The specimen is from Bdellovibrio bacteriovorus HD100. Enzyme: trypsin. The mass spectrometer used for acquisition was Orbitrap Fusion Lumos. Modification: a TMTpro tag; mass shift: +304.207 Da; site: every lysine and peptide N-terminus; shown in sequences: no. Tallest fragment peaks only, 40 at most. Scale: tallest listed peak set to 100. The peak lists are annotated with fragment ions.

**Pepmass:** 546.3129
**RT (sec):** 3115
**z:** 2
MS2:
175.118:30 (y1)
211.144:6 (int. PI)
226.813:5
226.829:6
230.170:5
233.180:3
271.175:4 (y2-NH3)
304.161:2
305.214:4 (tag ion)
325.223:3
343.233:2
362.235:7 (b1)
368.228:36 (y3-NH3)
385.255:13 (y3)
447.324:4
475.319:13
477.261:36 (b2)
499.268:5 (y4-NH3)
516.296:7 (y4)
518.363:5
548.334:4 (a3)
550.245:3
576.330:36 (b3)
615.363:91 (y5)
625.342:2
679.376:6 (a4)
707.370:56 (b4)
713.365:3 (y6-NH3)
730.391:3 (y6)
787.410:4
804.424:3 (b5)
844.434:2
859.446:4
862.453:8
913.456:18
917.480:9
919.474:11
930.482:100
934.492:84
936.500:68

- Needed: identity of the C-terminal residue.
  Arginine, i.e. R.

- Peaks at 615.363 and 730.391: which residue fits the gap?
  The gap is 115.028, which matches aspartate (D), residue mass 115.027.

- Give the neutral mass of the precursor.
  A neutral mass of 1090.611 Da follows from (m/z − 1.00728) × 2.

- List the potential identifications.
  GDVMPIR (secure)

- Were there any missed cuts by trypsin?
  None were missed.